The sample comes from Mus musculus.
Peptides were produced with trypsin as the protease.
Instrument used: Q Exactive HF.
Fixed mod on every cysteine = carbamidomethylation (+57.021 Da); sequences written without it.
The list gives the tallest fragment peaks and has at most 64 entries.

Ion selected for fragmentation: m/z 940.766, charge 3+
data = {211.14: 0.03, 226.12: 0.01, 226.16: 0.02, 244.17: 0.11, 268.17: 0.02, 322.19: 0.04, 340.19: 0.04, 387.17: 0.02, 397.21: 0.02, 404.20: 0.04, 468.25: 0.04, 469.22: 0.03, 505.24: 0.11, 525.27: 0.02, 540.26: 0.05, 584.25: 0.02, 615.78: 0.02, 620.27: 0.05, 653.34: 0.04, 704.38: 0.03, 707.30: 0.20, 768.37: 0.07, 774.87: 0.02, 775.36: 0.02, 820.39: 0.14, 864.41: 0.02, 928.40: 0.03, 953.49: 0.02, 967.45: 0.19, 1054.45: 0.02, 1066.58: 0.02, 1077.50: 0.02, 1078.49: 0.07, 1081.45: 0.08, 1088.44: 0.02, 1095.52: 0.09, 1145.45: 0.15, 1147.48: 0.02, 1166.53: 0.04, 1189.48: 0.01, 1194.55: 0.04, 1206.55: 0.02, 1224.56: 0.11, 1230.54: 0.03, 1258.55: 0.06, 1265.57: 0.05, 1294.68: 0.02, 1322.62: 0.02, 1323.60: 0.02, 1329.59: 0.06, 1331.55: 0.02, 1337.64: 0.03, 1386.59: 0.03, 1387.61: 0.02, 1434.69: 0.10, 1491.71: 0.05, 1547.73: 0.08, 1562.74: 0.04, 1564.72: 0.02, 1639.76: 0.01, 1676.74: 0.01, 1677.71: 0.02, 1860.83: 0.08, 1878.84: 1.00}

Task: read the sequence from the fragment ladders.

Precursor (3+) at m/z 940.766: neutral mass 2819.276 Da.

y ladder from the C-terminus, baseline water + proton = 19.018:
y2 244.17: +225.15 = a mass that would fit K + P
y3 404.20: +160.03 = C(+57.02)
y4 505.24: +101.04 = T
y5 620.27: +115.03 = D
y6 707.30: +87.03 = S
y7 820.39: +113.09 = L/I
y8 967.45: +147.06 = F
y9 1095.52: +128.07 = Q
y10 1224.56: +129.04 = E
y11 1337.64: +113.08 = L/I
y12 1434.69: +97.05 = P
y13 1491.71: +57.02 = G
y14 1562.74: +71.03 = A
Step from the final y ion to the whole peptide (MH+): 1257.54 = a stretch of undetermined residues

b series from the N-terminal end, starting value H+ (1.007):
b(n) 322.19: +321.18 = a stretch of undetermined residues
b(n) 469.22: +147.03 = M(+15.99)
b(n) 540.26: +71.04 = A
b(n) 653.34: +113.08 = L/I
b(n) 768.37: +115.03 = D
b(n) 928.40: +160.03 = C(+57.02)
b(n) 1088.44: +160.04 = C(+57.02)
b(n) 1145.45: +57.01 = G
b(n) 1258.55: +113.10 = L/I
b(n) 1329.59: +71.04 = A
b(n) 1386.59: +57.00 = G

Sequence with mass gaps: <321.18>M[Oxidation]ALDCCGLAGPLEQFLSDTC<225.15>. I and L are not distinguished.

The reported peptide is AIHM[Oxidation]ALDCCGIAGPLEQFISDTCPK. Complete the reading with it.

- AIH: calculated 321.180, observed 321.18
- PK: calculated 225.148, observed 225.15
The peptide's calculated mass is 2819.275 Da.

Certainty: 0.99
Ions assigned: 211.14 PL internal | 226.12 AGP internal | 226.16 y2-H2O | 244.17 y2 | 268.17 GPL internal | 322.19 b3 | 340.19 PLE internal | 387.17 y3-NH3 | 397.21 GPLE internal | 404.20 y3 | 468.25 PLEQ internal | 469.22 b4 | 505.24 y4 | 540.26 b5 | 620.27 y5 | 653.34 b6 | 704.38 b7-CH4SO | 707.30 y6 | 768.37 b7 | 820.39 y7 | 864.41 b8-CH4SO | 928.40 b8 | 967.45 y8 | 1077.50 y9-H2O | 1078.49 y9-NH3 | 1081.45 b10-CH4SO | 1088.44 b9 | 1095.52 y9 | 1145.45 b10 | 1194.55 b11-CH4SO | 1206.55 y10-H2O | 1224.56 y10 | 1230.54 a11 | 1258.55 b11 | 1265.57 b12-CH4SO | 1329.59 b12 | 1337.64 y11 | 1386.59 b13 | 1434.69 y12 | 1491.71 y13 | 1562.74 y14